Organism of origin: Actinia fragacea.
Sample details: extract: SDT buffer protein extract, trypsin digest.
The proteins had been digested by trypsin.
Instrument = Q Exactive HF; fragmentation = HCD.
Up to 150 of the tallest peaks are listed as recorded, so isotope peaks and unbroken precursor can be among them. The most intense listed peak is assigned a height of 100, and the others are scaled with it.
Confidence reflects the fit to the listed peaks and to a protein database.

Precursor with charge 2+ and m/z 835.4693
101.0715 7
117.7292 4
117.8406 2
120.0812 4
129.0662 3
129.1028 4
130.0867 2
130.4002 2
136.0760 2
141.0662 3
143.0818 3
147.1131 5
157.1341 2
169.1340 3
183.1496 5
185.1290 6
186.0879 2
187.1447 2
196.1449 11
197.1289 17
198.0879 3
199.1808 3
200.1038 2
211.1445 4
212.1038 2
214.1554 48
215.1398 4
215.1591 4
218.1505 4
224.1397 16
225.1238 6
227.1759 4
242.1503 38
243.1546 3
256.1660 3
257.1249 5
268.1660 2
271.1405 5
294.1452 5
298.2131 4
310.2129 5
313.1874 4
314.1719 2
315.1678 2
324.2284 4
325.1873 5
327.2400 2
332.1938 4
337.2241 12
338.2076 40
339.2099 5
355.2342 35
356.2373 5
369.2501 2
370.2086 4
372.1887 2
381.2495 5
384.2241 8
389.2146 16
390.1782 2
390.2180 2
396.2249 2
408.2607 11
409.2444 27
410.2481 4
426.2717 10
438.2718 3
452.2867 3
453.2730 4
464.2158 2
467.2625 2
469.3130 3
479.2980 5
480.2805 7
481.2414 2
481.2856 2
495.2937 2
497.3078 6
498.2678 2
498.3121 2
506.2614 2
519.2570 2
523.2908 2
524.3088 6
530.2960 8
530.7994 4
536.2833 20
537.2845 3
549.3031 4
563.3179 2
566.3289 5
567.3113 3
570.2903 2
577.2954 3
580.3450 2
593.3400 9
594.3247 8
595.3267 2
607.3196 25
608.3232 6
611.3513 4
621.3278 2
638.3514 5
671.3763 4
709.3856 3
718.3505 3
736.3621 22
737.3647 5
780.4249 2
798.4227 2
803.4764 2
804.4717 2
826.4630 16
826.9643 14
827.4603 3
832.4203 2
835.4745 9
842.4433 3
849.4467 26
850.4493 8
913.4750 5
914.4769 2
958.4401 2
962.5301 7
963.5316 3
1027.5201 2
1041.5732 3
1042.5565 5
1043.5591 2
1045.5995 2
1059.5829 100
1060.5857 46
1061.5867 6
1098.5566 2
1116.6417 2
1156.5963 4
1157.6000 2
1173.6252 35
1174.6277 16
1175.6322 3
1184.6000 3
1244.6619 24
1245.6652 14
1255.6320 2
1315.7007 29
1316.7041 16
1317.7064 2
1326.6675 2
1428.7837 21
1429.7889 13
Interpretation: QLLAANPILEAFGNAK (99%)
Formula: C76H124N20O22; Calculated monoisotopic mass: 1668.9199 Da; Precursor mass error: +2.5 ppm; Bond coverage: 14 of 15; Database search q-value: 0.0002; Observed mass: 1668.924 Da; Stretches of unproven order: Q1-L2
Ions assigned:
y1 147.1131
y2 218.1505
y3 332.1938
y4 389.2146
y5 536.2833
y6 607.3196
y7 736.3621
y8 849.4467
y9 962.5301
y10 1059.5829
y10^2+ 530.2960
y11 1173.6252
y12 1244.6619
y13 1315.7007
y14 1428.7837
b2 242.1503
b3 355.2342
b4 426.2717
b5 497.3078
b6 611.3513
y1-18 129.1028
y1-17 130.0867
y3-17 315.1678
y4-17 372.1887
y5-17 519.2570
y7-18 718.3505
y8-17 832.4203
y10-18 1041.5732
y10-17 1042.5565
y11-17 1156.5963
b2-18 224.1397
b2-17 225.1238
b3-18 337.2241
b3-17 338.2076
b4-18 408.2607
b4-17 409.2444
b5-18 479.2980
b5-17 480.2805
b6-18 593.3400
b6-17 594.3247
b8-18 803.4764
b10-18 1045.5995
b11-18 1116.6417
a1 101.0715
a2 214.1554
a3 327.2400
a5 469.3130
prec-18^2+ 826.4630
internal AA 143.0818
internal LA-28 157.1341
internal PI-28 183.1496
internal LA 185.1290
internal AN 186.0879
internal LL-28 199.1808
internal PI 211.1445
internal NP 212.1038
internal LL 227.1759
internal LAA 256.1660
internal AAN 257.1249
internal LLA 298.2131
internal LEA 314.1719
internal PIL 324.2284
internal NPI 325.1873
internal LLAA 369.2501
internal LAAN 370.2086
internal AFGN 390.1782
internal ANPI 396.2249
internal NPIL 438.2718
internal PILE 453.2730
internal PILEA 524.3088
internal PILEAF 671.3763
imm(F) 120.0812
a2 M+1 215.1591
b2 M+1 243.1546
b3-17 M+1 339.2099
b3 M+1 356.2373
y4 M+1 390.2180
b4-17 M+1 410.2481
b5-17 M+1 481.2856
b5 M+1 498.3121
y10^2+ M+1 530.7994
y5 M+1 537.2845
b6-17 M+1 595.3267
y6 M+1 608.3232
y7 M+1 737.3647
prec-18^2+ M+1 826.9643
prec-18^2+ M+2 827.4603
y8 M+1 850.4493
y9 M+1 963.5316
y10-17 M+1 1043.5591
y10 M+1 1060.5857
y10 M+2 1061.5867
y11-17 M+1 1157.6000
y11 M+1 1174.6277
y11 M+2 1175.6322
y12 M+1 1245.6652
y13 M+1 1316.7041
y13 M+2 1317.7064
y14 M+1 1429.7889